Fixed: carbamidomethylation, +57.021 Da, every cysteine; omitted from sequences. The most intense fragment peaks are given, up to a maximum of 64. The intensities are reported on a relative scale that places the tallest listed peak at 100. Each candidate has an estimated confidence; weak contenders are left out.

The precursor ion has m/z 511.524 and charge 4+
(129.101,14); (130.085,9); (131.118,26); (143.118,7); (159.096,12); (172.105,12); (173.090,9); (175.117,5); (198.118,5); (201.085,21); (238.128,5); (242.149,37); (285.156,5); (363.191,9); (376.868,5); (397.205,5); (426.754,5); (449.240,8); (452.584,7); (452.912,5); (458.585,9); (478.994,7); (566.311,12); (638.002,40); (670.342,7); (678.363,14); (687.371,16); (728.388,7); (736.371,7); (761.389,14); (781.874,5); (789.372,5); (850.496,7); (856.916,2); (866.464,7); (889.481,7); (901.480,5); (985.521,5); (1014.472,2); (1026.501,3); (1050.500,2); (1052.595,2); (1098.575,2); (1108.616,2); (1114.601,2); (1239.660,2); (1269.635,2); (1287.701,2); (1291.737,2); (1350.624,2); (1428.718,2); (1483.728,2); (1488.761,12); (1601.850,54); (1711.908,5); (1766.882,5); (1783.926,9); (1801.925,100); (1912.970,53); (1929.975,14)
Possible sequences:
#1 IQAELDELNKKNQGVSEK, high
Calculated mass: 2042.0644 Da
Explained intensity: 67%
Labelled peaks: 129.101 (y1-H2O) | 130.085 (y1-NH3) | 173.090 (y3-H2O 2+) | 201.085 (int. AE) | 242.149 (b2) | 285.156 (int. QGV) | 363.191 (y3) | 458.585 (y12 3+) | 566.311 (y10 2+) | 670.342 (b6) | 678.363 (y12-H2O 2+) | 687.371 (y12 2+) | 736.371 (y13-NH3 2+) | 761.389 (y7) | 889.481 (y8) | 901.480 (y16 2+) | 1026.501 (b9) | 1114.601 (y10-NH3) | 1488.761 (y13) | 1601.850 (y14) | 1783.926 (y16-H2O) | 1801.925 (y16) | 1912.970 (y17-NH3) | 1929.975 (y17)

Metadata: Sample conditions: organism: Schwanniomyces etchellsii; strain: CECT 11406; material: yeast cells. Proteins were cut into peptides with trypsin. Spectra from TripleTOF 6600+.